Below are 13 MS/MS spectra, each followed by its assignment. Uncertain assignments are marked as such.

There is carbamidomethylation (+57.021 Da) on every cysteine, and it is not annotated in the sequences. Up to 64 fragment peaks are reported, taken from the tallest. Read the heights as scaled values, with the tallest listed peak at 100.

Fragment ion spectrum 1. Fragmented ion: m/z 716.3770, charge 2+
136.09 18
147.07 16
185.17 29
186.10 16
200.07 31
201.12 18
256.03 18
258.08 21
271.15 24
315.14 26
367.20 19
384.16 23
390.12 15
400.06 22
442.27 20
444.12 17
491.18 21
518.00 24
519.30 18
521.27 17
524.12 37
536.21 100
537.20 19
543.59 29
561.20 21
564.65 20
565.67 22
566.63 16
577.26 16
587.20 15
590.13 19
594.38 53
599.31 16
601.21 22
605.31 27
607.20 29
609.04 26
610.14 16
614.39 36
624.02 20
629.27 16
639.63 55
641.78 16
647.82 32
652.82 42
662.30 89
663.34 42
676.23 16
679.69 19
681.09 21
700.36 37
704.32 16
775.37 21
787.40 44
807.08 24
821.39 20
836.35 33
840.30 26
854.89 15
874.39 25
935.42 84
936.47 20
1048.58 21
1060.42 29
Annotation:
- 147.07: y1
- 536.21: y4
- 607.20: y5
- 836.35: y7
- 935.42: y8
- 1048.58: y9
- 185.17: b2
- 256.03: b3
- 384.16: b4
- 258.08: y2-H2O
- 704.32: y6-NH3
- 367.20: b4-NH3
- 136.09: imm(Y)
- 537.20: y4 iso1
- 936.47: y8 iso1
Peptide candidates:
* IAAQIVDNAPYEK | 99%
Modifications: none
Protein: Photosystem II extrinsic protein U (psbU, Q10VH7)
Location: 83-95
Organism: Trichodesmium erythraeum
Termini: one end was not made by the enzyme
Residues whose order the peaks leave open: I1-A2, D7-N8, P10-E12

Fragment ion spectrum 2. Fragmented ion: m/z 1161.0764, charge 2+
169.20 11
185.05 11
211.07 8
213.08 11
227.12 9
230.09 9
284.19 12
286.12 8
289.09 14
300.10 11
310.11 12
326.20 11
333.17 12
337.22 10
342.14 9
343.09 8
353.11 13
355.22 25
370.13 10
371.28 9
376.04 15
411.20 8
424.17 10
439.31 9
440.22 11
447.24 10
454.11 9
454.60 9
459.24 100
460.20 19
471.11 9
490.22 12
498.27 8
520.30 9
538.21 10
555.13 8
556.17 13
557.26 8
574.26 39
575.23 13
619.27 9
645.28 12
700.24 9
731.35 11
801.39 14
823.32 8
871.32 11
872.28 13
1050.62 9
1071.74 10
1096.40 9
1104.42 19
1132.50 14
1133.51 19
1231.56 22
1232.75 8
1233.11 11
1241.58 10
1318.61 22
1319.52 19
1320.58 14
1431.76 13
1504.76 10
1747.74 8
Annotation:
- 289.09: y3
- 459.24: y5
- 574.26: y6
- 1132.50: y11
- 1231.56: y12
- 1318.61: y13
- 1431.76: y14
- 1104.42: y21^2
- 343.09: b3
- 440.22: b4
- 555.13: b5
- 1320.58: b12
- 1747.74: b16
- 556.17: y6-H2O
- 211.07: b2-H2O
- 326.20: b3-NH3
- 538.21: b5-NH3
- 700.24: b6-H2O
- 801.39: b7-H2O
- 872.28: b8-H2O
- 460.20: y5 iso1
- 575.23: y6 iso1
- 1232.75: y12 iso1
- 1319.52: y13 iso1
Peptide candidates:
* LDNPDYTALSVMNSILN[Deamidated]GLGGR | 95%
Modifications: deamidation on N17
Protein: Peptidase M16-like (Tery_2774, Q110W7)
Location: 308-329
Organism: Trichodesmium erythraeum
Residues whose order the peaks leave open: D2-N3, Y6-A8, N13-L16, G18-L19, G20-R22

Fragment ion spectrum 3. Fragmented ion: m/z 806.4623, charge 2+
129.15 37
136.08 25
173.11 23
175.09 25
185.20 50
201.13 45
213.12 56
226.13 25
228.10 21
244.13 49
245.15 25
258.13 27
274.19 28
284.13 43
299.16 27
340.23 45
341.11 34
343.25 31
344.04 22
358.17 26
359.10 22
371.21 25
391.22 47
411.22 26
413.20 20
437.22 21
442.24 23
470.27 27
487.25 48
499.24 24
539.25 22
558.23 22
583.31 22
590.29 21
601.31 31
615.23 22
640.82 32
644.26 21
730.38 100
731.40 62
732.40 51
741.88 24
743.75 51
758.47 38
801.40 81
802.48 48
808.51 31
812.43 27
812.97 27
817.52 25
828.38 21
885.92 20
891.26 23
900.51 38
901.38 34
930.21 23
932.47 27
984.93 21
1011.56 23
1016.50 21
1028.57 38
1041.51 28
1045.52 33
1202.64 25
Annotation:
- 244.13: y2
- 391.22: y3
- 730.38: y6
- 801.40: y7
- 900.51: y8
- 1028.57: y9
- 213.12: b2
- 284.13: b3
- 413.20: b4
- 470.27: b5
- 583.31: b6
- 129.15: y1-H2O
- 226.13: y2-H2O
- 615.23: y5-H2O
- 1011.56: y9-NH3
- 1202.64: b12-H2O
- 185.20: a2
- 442.24: a5
- 731.40: y6 iso1
- 802.48: y7 iso1
Peptide candidates:
* VLAEGIQVAPLEFPK with an M+1 precursor | 99%
Modifications: none
Residues whose order the peaks leave open: V1-L2, P10-E12, P14-K15

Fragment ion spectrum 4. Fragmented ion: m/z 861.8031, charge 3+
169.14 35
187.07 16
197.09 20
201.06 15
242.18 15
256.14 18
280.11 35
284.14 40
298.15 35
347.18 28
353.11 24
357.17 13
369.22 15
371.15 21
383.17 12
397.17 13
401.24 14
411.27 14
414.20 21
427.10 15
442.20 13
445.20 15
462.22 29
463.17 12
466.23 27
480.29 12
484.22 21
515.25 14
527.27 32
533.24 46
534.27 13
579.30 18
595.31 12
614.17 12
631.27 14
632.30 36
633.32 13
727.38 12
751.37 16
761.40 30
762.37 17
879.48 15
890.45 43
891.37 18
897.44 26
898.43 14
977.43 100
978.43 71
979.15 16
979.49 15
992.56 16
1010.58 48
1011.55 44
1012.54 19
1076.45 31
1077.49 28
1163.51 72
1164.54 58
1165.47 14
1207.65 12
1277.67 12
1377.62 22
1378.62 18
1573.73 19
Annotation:
- 347.18: y3
- 462.22: y4
- 533.24: y5
- 632.30: y6
- 761.40: y7
- 890.45: y8
- 977.43: y9
- 1076.45: y10
- 1163.51: y11
- 1377.62: y13
- 1573.73: y15
- 242.18: b2
- 357.17: b3
- 414.20: b4
- 527.27: b5
- 897.44: b8
- 1010.58: b9
- 445.20: y4-NH3
- 515.25: y5-H2O
- 397.17: b4-NH3
- 879.48: b8-H2O
- 992.56: b9-H2O
- 534.27: y5 iso1
- 633.32: y6 iso1
- 762.37: y7 iso1
- 891.37: y8 iso1
- 898.43: b8 iso1
- 978.43: y9 iso1
- 1164.54: y11 iso1
- 1378.62: y13 iso1
Peptide candidates:
* LKN[Deamidated]GLPWSIPVTLSVSEEVADSIK | 95%
Modifications: deamidation on N3
Protein: Sulfate adenylyltransferase (sat, Q111K4)
Location: 77-100
Organism: Trichodesmium erythraeum
Residues whose order the peaks leave open: L1-K2, P6-S8, P10-V11, T12-L13, S22-K24

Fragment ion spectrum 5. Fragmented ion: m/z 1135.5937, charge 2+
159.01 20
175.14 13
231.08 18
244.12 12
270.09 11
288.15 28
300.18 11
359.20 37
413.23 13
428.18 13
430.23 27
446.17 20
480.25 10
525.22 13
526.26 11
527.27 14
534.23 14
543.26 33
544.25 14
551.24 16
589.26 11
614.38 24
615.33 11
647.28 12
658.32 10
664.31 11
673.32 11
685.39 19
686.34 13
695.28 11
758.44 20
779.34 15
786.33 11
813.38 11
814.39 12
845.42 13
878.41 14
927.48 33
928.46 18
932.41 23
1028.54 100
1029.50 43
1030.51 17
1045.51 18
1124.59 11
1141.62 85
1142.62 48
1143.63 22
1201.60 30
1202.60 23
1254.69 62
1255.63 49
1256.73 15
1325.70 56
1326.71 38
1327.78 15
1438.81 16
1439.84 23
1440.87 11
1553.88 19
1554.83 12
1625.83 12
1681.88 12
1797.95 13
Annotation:
- 175.14: y1
- 359.20: y3
- 430.23: y4
- 543.26: y5
- 614.38: y6
- 685.39: y7
- 813.38: y8
- 927.48: y9
- 1028.54: y10
- 1141.62: y11
- 1254.69: y12
- 1325.70: y13
- 1438.81: y14
- 1553.88: y15
- 1681.88: y17
- 231.08: b2
- 589.26: b5
- 413.23: y4-NH3
- 525.22: y5-H2O
- 1124.59: y11-NH3
- 270.09: b3-H2O
- 814.39: b8-H2O
- 446.17: a4
- 288.15: y2 or b3
- 159.01: imm(W)
- 544.25: y5 iso1
- 615.33: y6 iso1
- 928.46: y9 iso1
- 1029.50: y10 iso1
- 1142.62: y11 iso1
- 1255.63: y12 iso1
- 1326.71: y13 iso1
- 1554.83: y15 iso1
Peptide candidates:
* TEGWN[Deamidated]GADLALLTNQAALAAIR | 90%
Modifications: deamidation on N5
Protein: Vesicle-fusing ATPase (Tery_2337, Q112L7)
Location: 574-595
Organism: Trichodesmium erythraeum
Residues whose order the peaks leave open: T1-E2, G3-N5, G6-A7, A20-I21

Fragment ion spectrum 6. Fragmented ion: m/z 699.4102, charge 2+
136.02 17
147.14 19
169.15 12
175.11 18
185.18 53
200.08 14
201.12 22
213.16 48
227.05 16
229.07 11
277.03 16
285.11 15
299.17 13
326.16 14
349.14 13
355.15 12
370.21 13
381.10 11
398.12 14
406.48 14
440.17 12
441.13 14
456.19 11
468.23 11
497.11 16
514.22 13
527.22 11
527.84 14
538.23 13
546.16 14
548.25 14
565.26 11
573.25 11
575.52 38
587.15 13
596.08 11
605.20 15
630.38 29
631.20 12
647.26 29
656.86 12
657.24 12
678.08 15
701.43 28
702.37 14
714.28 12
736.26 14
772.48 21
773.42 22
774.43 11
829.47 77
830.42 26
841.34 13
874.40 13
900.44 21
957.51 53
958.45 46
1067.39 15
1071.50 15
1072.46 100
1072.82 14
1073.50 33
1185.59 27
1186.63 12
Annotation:
- 175.11: y1
- 573.25: y5
- 630.38: y6
- 701.43: y7
- 772.48: y8
- 829.47: y9
- 900.44: y10
- 957.51: y11
- 1072.46: y12
- 1185.59: y13
- 213.16: b2
- 326.16: b3
- 441.13: b4
- 185.18: a2
- 631.20: y6 iso1
- 702.37: y7 iso1
- 830.42: y9 iso1
- 1186.63: y13 iso1
Peptide candidates:
* IVIN[Deamidated]GAGAAGIAITR | 90%
Modifications: deamidation on N4
Protein: Malate dehydrogenase (Oxaloacetate decarboxylating) (Tery_3983, Q10XL6)
Location: 266-280
Organism: Trichodesmium erythraeum
Residues whose order the peaks leave open: I1-V2, I11-T14

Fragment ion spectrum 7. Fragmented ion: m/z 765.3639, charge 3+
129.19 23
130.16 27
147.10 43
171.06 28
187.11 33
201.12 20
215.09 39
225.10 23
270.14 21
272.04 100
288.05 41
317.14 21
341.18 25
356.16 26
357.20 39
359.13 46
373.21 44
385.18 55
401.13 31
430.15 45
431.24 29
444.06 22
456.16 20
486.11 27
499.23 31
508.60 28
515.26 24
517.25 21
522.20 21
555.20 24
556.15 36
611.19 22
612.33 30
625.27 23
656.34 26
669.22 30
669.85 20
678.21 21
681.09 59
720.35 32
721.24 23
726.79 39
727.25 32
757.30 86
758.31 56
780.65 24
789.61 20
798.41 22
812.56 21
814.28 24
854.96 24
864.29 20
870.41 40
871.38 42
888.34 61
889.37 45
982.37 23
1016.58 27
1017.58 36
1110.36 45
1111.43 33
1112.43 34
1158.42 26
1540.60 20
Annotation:
- 147.10: y1
- 359.13: y3
- 430.15: y4
- 757.30: y7
- 1110.36: y10
- 612.33: y11^2
- 669.22: y12^2
- 726.79: y13^2
- 814.28: y15^2
- 870.41: y16^2
- 215.09: b2
- 272.04: b3
- 385.18: b4
- 555.20: b6
- 341.18: y3-H2O
- 187.11: a2
- 357.20: a4
- 1111.43: y10 iso1
Peptide candidates:
* DVGIVAISSN[Deamidated]NIESHPDDAPDK | 40%
* DVGIVAISSNN[Deamidated]IESHPDDAPDK | 35%
Same sequence; the site is what is uncertain.

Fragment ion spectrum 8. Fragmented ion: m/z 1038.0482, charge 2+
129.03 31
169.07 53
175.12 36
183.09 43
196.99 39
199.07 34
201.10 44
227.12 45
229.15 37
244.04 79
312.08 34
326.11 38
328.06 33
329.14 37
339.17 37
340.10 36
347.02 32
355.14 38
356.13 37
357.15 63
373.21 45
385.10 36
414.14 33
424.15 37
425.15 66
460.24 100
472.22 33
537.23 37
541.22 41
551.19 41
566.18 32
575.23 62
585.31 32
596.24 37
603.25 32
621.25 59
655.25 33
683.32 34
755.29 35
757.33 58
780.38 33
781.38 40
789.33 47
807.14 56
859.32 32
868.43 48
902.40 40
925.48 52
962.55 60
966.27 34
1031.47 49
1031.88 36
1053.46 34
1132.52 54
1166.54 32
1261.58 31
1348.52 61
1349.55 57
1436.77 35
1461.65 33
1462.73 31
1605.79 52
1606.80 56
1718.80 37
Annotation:
- 175.12: y1
- 347.02: y3
- 460.24: y4
- 575.23: y5
- 789.33: y7
- 1031.47: y9
- 1132.52: y10
- 1261.58: y11
- 1348.52: y12
- 1461.65: y13
- 1605.79: y15
- 1718.80: y16
- 229.15: b2
- 357.15: b3
- 596.24: b6-H2O
- 201.10: a2
- 329.14: a3
- 1349.55: y12 iso1
- 1462.73: y13 iso1
- 1606.80: y15 iso1
Peptide candidates:
* LN[Deamidated]QIGSLSETLETIDLATR | 95%
Modifications: deamidation on N2
Protein: Enolase (eno, Q110V4)
Location: 337-355
Organism: Trichodesmium erythraeum
Residues whose order the peaks leave open: L1-N2, G5-S6, L11-E12, T13-I14, A17-T18

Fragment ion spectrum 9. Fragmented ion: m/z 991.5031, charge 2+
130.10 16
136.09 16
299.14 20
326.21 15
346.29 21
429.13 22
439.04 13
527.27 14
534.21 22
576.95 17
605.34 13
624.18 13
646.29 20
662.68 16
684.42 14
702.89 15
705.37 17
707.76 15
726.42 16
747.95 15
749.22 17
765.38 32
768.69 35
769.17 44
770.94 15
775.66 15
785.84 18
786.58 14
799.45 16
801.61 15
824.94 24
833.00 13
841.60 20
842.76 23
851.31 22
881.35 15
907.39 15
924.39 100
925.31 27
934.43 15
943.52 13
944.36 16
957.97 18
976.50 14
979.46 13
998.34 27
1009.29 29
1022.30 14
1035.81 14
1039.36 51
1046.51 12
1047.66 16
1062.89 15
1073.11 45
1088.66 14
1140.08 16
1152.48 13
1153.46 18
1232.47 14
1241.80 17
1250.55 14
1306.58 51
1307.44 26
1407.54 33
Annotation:
- 605.34: y5
- 924.39: y8
- 1039.36: y9
- 1152.48: y10
- 576.95: y10^2
- 1306.58: y12
- 1407.54: y13
- 785.84: y14^2
- 299.14: b3
- 943.52: b9
- 907.39: y8-NH3
- 705.37: a7
- 136.09: imm(Y)
- 925.31: y8 iso1
- 1307.44: y12 iso1
Peptide candidates:
* LQGLYTGPLN[Deamidated]GVYNSQTR | 95%
Modifications: deamidation on N10
Protein: Peptidoglycan-binding domain 1 (Tery_1959, Q113W2)
Location: 451-468
Organism: Trichodesmium erythraeum
Residues whose order the peaks leave open: L1-G3, G7-P8, G11-Y13, N14-R18

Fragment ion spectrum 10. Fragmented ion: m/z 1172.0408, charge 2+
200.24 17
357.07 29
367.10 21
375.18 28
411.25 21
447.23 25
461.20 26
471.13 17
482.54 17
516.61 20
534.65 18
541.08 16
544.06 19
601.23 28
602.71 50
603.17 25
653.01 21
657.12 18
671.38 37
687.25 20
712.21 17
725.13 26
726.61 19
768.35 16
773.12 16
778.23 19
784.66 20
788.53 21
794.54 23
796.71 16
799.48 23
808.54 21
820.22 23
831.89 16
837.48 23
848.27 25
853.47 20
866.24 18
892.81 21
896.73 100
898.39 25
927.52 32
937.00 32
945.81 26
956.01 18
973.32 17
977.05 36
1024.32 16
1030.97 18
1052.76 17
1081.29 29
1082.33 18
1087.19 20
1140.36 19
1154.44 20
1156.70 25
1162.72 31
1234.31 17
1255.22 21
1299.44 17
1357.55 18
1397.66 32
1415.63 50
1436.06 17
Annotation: none
Peptide candidates: unidentified

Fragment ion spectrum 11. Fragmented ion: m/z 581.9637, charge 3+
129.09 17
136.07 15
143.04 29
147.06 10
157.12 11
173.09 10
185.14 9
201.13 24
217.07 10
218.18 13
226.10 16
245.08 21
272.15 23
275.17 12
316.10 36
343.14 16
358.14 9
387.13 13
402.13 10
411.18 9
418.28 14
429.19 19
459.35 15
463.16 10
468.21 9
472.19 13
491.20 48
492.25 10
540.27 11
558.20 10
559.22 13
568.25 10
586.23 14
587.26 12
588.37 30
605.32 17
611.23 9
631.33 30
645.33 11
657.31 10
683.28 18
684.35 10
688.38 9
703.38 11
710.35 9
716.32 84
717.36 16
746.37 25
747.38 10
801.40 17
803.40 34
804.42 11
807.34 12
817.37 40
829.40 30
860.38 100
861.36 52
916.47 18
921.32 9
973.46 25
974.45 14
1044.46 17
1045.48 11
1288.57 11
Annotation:
- 147.06: y1
- 275.17: y2
- 459.35: y4
- 631.33: y6
- 316.10: y6^2
- 746.37: y7
- 803.40: y8
- 402.13: y8^2
- 860.38: y9
- 973.46: y10
- 1044.46: y11
- 1288.57: y13
- 468.21: y14^3
- 801.40: y16^2
- 143.04: b2
- 272.15: b3
- 343.14: b4
- 586.23: b13^2
- 129.09: y1-H2O
- 747.38: y7 iso1
- 804.42: y8 iso1
- 861.36: y9 iso1
- 974.45: y10 iso1
- 1045.48: y11 iso1
Peptide candidates:
* AAEAIDEALGGN[Deamidated]GDALKK | 99%
Modifications: deamidation on N12
Protein: Geranylgeranyl reductase (Tery_3777, Q10Y50)
Location: 280-297
Organism: Trichodesmium erythraeum
Residues whose order the peaks leave open: D6-E7, A15-L16

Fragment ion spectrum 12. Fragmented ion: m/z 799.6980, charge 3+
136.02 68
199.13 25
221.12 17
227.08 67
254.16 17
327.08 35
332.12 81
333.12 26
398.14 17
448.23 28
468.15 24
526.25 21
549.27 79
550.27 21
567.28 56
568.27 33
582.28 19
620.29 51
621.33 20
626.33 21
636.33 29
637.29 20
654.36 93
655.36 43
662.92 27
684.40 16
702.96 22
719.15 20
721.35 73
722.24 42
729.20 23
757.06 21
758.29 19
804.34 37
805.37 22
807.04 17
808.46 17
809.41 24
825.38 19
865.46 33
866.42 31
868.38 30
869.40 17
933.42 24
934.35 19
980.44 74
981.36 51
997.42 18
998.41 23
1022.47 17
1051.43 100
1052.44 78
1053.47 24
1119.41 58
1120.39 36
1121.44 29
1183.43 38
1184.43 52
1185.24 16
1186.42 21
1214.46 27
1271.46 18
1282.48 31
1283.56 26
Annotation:
- 448.23: y3
- 549.27: y4
- 620.29: y5
- 721.35: y6
- 868.38: y7
- 997.42: y8
- 1183.43: y10
- 254.16: b2
- 468.15: b4
- 567.28: b5
- 654.36: b6
- 808.46: b8
- 865.46: b9
- 980.44: b10
- 1051.43: b11
- 526.25: b11^2
- 1214.46: b12
- 1271.46: b13
- 626.33: a6
- 636.33: b13^2 or b6-H2O
- 136.02: imm(Y)
- 621.33: y5 iso1
- 655.36: b6 iso1
- 722.24: y6 iso1
- 869.40: y7 iso1
- 981.36: b10 iso1
- 1052.44: b11 iso1
Peptide candidates:
* RPDVVSPGGN[Deamidated]AYGEEM[Oxidation]TATCLR | 90%
Modifications: deamidation on N10 and oxidation on M16
Protein: Phycobilisome protein (Tery_3650, Q10YG0)
Location: 62-83
Organism: Trichodesmium erythraeum
Residues whose order the peaks leave open: R1-P2, D3-V4, P7-G8, C20-R22

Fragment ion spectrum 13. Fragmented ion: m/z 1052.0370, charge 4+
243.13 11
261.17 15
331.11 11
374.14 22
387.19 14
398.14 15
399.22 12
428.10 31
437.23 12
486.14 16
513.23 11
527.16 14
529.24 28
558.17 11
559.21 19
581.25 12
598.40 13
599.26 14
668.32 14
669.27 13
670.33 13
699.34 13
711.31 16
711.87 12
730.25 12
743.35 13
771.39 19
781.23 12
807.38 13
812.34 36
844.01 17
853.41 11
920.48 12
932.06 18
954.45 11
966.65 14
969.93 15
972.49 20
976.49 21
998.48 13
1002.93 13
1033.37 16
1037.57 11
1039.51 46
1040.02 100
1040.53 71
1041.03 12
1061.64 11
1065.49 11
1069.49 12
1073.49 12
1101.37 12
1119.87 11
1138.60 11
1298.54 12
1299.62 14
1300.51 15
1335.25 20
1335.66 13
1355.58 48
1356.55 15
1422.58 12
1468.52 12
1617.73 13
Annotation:
- 398.14: y3
- 527.16: y4
- 699.34: y6
- 812.34: y7
- 1138.60: y9
- 1298.54: y10
- 1355.58: y11
- 374.14: b3
- 558.17: b5
- 972.49: b9
- 1040.02: b20^2
- 581.25: y5-NH3
- 954.45: b9-H2O
- 1468.52: y12 or y26^2
- 1356.55: y11 iso1
Peptide candidates:
* LLM[Oxidation]LASNNVLSPATGRPIITPSQDMVLGCYYLTAENHK with an M+1 precursor | 90%
Modifications: oxidation on M3
Protein: DNA-directed RNA polymerase subunit gamma (rpoC1, Q110H2)
Location: 488-525
Organism: Trichodesmium erythraeum
Residues whose order the peaks leave open: L1-M3, L4-A5, S6-V9, L10-T20, P21-L27, T33-A34, N36-K38

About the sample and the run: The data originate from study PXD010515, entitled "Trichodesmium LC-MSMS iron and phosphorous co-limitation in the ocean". Organism: Trichodesmium erythraeum IMS101. Trichodesmium erythraeum IMS101 was grown under replete, iron-limited, phosphorus-limited and Fe/P co-limited conditions. Cell lines had been selected under 380 or 750 ppm CO2 for about 7 years. The study compares label-free proteomes across nutrient and CO2 treatments with three biological replicates each. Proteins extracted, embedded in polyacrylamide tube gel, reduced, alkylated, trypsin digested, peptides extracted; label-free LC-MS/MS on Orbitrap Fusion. Recorded for this sample: strain: IMS101. enzyme=trypsin. The instrument was Orbitrap Fusion. Fragment m/z values are accurate only to about 0.5.